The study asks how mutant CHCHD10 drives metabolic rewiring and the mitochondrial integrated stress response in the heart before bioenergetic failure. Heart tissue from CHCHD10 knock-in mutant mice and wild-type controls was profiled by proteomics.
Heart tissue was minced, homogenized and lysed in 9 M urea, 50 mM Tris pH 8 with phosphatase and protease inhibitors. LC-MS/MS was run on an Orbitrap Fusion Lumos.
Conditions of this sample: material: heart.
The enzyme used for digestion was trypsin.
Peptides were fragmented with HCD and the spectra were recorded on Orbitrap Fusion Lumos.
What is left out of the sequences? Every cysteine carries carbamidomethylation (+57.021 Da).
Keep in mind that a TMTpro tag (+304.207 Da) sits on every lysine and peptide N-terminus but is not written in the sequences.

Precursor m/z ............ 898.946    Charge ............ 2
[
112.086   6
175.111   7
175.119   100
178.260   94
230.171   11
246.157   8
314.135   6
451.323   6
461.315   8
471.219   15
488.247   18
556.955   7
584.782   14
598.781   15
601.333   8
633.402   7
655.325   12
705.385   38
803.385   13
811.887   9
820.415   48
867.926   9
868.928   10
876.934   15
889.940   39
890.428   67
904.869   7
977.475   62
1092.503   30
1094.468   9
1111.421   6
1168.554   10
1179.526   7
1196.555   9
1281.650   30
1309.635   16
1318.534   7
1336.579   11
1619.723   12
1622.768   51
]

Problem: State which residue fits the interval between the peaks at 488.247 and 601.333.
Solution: The gap comes to 113.086. The residue that fits is leucine or isoleucine (L/I), residue mass 113.084.

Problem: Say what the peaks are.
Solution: y1 +R (175.119), y4 +PTD (488.247), y5 +L (601.333), y9 (977.475), y10 +D (1092.503), y12 +ED (1336.579), b1 +R (461.315), b3 +ED (705.385), b4 +D (820.415), b8 (1196.555), b8^2 (598.781), b9 +L (1309.635), b9^2 (655.325), b12 +PTD (1622.768), b12^2 (811.887), y4-17 (471.219), b4-17 (803.385), b8-17 (1179.526), a8 (1168.554), a9 (1281.650), p-18^2 (889.940), p-17^2 (890.428), int PTD (314.135), Imm-R-17 (112.086)

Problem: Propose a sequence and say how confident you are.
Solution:
* REDDTSGMLPTDR - very strong